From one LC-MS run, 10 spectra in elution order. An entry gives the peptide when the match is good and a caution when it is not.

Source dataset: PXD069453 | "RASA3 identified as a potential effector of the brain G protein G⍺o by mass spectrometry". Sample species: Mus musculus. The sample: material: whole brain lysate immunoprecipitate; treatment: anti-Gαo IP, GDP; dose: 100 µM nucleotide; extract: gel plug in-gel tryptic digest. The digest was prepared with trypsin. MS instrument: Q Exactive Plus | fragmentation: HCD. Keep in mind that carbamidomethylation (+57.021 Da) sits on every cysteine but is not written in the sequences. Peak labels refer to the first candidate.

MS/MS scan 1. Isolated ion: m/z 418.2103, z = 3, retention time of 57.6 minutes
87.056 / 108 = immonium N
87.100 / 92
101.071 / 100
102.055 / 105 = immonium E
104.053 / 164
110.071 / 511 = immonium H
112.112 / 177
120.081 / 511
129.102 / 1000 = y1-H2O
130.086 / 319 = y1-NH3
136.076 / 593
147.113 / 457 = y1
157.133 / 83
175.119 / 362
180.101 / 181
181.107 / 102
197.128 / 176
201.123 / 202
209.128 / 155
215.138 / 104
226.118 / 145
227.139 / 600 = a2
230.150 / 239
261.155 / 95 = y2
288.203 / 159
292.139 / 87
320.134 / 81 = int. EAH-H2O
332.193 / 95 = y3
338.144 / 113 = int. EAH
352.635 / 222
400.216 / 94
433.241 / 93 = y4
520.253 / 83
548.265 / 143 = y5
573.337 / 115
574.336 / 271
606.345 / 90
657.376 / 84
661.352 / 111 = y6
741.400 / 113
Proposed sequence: [+26.0157]-DLEAHIDTANK
Assignment confidence: 85%
Mass error: -0.4 ppm; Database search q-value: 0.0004; Species: Mus musculus; Precursor neutral mass: 1251.609 Da

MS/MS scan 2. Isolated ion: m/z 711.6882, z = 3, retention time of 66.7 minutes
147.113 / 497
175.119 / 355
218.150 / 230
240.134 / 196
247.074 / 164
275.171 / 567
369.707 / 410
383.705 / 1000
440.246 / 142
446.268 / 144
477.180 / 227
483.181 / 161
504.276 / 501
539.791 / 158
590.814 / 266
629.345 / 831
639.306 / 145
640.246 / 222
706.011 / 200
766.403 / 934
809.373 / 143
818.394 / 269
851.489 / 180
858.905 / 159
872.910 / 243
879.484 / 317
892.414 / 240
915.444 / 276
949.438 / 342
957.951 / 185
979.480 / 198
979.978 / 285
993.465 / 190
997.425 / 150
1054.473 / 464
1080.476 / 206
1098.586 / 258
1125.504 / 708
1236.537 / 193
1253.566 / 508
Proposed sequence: unknown
Precursor neutral mass: 2132.043 Da

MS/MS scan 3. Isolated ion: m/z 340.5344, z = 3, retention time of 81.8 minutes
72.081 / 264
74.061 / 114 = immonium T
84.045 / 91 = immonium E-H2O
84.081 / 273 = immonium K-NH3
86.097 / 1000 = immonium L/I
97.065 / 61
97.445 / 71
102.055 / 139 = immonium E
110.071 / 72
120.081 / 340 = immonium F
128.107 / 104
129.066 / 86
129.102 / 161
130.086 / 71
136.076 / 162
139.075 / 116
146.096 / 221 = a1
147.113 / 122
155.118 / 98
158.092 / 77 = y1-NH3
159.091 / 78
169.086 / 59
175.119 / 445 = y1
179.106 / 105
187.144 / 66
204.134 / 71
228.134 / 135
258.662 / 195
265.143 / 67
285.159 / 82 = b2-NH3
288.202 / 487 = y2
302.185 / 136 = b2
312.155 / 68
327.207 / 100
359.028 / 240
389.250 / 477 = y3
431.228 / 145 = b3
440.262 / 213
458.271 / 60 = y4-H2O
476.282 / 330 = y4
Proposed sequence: [+26.0157]-FKELSTLR
Assignment confidence: 85%
Mass error: +0.2 ppm; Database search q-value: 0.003; Species: Mus musculus; Precursor neutral mass: 1018.581 Da

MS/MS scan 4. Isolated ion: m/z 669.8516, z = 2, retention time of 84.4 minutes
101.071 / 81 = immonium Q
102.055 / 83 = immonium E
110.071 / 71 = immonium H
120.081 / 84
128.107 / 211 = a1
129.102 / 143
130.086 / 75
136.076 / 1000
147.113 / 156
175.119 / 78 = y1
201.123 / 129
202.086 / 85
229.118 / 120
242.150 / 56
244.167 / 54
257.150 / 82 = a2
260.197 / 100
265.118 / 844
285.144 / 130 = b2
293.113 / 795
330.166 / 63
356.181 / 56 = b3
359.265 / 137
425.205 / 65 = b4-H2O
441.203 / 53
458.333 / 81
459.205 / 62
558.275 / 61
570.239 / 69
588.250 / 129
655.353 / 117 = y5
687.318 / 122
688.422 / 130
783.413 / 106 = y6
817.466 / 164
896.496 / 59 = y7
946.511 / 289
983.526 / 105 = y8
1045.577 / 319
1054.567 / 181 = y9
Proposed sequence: [+42.0106]-IEASLQHEITR
Assignment confidence: 75%
Precursor neutral mass: 1337.689 Da
Further peaks fit a co-eluting peptide: YEVEETEVVIK, 2+, precursor 669.35. Ions: 147.113 [y1], 260.197 [y2], 293.113 [b2], 359.265 [y3], 458.333 [y4], 688.422 [y6], 817.466 [y7], 946.511 [y8], 1045.577 [y9]

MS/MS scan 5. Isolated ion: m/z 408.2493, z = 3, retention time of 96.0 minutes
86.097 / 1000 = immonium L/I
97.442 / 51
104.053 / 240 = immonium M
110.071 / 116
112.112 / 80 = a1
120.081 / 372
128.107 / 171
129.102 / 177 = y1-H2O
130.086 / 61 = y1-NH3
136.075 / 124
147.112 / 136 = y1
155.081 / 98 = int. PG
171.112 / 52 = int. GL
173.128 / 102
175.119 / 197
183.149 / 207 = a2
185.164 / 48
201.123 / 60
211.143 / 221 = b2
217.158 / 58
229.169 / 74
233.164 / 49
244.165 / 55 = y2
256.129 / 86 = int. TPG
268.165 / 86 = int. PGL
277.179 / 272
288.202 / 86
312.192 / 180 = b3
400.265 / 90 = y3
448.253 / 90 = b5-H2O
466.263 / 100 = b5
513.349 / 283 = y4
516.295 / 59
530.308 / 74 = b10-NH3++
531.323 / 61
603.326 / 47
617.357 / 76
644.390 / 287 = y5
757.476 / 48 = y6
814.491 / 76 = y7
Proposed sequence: [+26.0157]-LATPGLMIRPK
Assignment confidence: 85%
Mass error: -0.6 ppm; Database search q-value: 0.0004; Species: Mus musculus; Precursor neutral mass: 1221.726 Da

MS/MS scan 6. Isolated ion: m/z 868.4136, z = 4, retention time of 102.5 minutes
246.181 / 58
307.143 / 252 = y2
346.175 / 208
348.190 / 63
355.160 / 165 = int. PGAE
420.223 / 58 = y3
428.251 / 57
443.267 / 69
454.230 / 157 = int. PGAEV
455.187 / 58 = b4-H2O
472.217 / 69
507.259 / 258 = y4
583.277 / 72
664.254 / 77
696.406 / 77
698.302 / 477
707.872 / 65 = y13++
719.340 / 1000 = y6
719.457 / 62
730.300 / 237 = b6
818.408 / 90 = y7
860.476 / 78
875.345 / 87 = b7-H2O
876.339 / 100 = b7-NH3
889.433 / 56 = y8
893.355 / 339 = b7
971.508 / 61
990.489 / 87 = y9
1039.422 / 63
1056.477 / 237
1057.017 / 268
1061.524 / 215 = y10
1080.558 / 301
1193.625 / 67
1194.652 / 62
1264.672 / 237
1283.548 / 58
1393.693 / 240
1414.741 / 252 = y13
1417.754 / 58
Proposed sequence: TQDQQEYYVTTPGAEVEDPQKATAVPDSLCK picked at isotope +2
Assignment confidence: 90%
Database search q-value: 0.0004; Species: Mus musculus; Precursor neutral mass: 3469.625 Da (M+2 peak)

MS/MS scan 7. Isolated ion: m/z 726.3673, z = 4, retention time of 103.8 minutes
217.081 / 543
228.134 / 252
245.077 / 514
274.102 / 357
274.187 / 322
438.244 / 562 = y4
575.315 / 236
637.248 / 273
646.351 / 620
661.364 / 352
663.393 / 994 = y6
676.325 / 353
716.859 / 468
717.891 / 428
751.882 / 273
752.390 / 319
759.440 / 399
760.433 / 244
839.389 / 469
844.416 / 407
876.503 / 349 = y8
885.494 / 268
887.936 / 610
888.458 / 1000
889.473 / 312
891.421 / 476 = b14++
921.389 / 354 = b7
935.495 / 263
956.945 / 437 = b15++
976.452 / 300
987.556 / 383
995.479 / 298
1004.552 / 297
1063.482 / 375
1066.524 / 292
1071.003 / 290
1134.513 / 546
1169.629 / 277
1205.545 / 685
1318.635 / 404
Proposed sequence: LEERYDDLKEEM[+15.9949]TLMLNVPKPGHK picked at isotope +1
Assignment confidence: 80%
Next best: LEERYDDLKEEMTLM[+15.9949]LNVPKPGHK picked at isotope +1 10%
Species: Mus musculus; Precursor neutral mass: 2901.440 Da (M+1 peak)

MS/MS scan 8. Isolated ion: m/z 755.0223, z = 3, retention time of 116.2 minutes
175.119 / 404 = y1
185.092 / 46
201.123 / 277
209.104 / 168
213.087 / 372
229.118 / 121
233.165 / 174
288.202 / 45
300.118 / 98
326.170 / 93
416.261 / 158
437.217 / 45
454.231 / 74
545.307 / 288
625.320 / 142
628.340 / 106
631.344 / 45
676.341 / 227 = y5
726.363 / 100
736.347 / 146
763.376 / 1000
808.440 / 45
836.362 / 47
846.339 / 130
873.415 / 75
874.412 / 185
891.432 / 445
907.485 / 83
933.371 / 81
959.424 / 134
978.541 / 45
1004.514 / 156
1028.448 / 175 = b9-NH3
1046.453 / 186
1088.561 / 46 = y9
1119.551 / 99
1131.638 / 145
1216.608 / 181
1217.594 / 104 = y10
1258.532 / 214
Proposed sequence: ADALREEMEEAANRVEICR picked at isotope +1
Assignment confidence: 60%
Precursor neutral mass: 2262.045 Da (M+1 peak)

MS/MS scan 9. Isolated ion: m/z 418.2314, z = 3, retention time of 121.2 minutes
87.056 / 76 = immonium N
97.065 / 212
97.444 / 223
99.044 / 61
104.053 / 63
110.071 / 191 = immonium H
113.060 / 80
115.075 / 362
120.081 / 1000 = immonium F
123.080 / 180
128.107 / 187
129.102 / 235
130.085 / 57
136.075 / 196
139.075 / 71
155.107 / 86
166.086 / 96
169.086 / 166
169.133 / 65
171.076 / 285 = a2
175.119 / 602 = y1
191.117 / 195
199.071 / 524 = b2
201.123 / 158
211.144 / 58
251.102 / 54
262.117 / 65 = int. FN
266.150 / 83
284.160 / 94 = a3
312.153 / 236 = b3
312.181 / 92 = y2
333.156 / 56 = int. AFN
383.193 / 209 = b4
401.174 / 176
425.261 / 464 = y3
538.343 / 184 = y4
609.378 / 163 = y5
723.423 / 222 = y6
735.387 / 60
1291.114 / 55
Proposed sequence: [+26.0157]-DGLAFNALIHR
Assignment confidence: 85%
Mass error: -0.0 ppm; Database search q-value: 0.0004; Precursor neutral mass: 1251.672 Da

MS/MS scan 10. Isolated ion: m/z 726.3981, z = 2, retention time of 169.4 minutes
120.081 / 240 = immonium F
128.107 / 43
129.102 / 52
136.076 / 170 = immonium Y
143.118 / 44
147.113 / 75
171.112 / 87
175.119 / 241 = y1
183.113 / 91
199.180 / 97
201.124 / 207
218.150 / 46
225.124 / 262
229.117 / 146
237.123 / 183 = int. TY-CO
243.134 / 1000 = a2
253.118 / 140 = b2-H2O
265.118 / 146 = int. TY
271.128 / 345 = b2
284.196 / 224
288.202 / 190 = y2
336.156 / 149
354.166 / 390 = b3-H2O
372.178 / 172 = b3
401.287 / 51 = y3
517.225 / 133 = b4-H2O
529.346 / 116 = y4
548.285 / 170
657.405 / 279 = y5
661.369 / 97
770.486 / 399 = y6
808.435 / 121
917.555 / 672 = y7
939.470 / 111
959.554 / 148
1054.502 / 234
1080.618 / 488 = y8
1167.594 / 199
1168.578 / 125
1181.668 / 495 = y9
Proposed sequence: [+42.0106]-DITYFIQQLLR
Assignment confidence: 80%
Precursor neutral mass: 1450.782 Da